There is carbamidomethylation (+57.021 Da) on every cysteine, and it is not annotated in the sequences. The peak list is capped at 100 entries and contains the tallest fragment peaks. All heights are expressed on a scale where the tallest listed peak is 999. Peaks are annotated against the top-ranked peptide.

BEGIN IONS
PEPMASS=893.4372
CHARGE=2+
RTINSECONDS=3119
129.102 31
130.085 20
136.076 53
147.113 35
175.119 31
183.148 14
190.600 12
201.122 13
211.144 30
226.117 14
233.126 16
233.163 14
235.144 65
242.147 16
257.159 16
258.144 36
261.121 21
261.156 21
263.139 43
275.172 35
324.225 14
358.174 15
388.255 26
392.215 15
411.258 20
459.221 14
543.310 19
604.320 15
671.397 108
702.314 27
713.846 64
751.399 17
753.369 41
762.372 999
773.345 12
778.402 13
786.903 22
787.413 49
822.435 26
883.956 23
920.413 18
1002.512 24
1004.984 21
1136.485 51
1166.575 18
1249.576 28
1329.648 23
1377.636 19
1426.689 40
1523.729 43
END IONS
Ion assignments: 147.113 is y1 +K; 275.172 is y2 +Q; 388.255 is y3 +L; 751.399 is y6 +FSE; 822.435 is y7 +A; 1166.575 is y10 +TQD; 1426.689 is y12 +PY; 713.846 is y12++; 1523.729 is y13 +P; 762.372 is y13++; 263.139 is b2 +YV; 129.102 is y1-H2O; 130.085 is y1-NH3; 257.159 is y2-H2O; 258.144 is y2-NH3; 753.369 is y13-H2O++; 235.144 is a2; 261.121 is internal PY; 358.174 is internal PPY; 459.221 is internal PPYT; 702.314 is internal PPYTQD; 136.076 is imm. Y
Peptide candidates: {"YVPPYTQDAFSELQK": 0.99}
Modifications: none
Molecular formula: C83H120N18O26
Theoretical neutral mass: 1784.8621 Da
Share of listed intensity explained: 71%
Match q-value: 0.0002
From protein: Ferrochelatase (PSYICH_LOCUS4228, A0A9P0G699)
Protein positions: 136-150
Order taken from the database: Y1-V2, P4-Y5, T6-D8, F10-E12

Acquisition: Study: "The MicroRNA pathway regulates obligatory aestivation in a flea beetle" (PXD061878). The sample analysed here came from Psylliodes chrysocephalus. Conditions of this sample: material: whole body, adult females (pool of 4). Digestion of the proteins employed trypsin. Peptides were fragmented with HCD and the spectra were recorded on Q Exactive.